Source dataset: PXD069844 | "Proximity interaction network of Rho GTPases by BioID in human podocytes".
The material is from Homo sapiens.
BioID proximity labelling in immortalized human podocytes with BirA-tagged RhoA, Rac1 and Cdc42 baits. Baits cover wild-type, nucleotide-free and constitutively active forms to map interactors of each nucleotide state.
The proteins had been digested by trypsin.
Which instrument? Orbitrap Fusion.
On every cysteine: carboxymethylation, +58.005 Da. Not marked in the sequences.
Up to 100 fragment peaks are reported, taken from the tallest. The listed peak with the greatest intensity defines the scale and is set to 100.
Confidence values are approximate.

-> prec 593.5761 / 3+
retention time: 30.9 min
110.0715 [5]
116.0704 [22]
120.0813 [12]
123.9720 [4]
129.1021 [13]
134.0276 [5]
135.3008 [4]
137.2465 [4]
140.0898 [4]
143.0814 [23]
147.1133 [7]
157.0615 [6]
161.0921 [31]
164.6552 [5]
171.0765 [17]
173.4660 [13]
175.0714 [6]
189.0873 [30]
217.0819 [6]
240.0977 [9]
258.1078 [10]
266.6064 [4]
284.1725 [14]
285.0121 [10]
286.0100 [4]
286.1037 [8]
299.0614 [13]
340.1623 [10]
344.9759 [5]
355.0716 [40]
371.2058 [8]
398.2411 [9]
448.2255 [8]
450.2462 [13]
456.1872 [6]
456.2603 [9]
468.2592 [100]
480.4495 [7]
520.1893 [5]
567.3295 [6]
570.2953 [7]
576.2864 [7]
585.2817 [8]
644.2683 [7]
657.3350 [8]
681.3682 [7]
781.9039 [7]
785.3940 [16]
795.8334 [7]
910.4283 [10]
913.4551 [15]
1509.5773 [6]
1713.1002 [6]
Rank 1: STSSETDCNDNVPSHK (0.99)
Calculated monoisotopic mass: 1777.7061 Da; Share of listed intensity explained: 48%; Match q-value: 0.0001; Species: Homo sapiens; Precursor neutral mass: 1777.706 Da; Stretches of unproven order: S1-T2, S3-E5, T6-C8, N9-D10
Annotated peaks: 468.2592 = y4, 161.0921 = a2, 189.0873 = b2, 171.0765 = b2-H2O, 284.1725 = y2, 129.1021 = y1-H2O, 450.2462 = y4-H2O, 258.1078 = b3-H2O, 910.4283 = y8, 371.2058 = y3, 147.1133 = y1, 795.8334 = y14 2+, 681.3682 = y6, 644.2683 = y11 2+, 567.3295 = y5, 157.0615 = internal-SS-H2O, 217.0819 = internal-SE, 175.0714 = internal-SS, 110.0715 = imm. H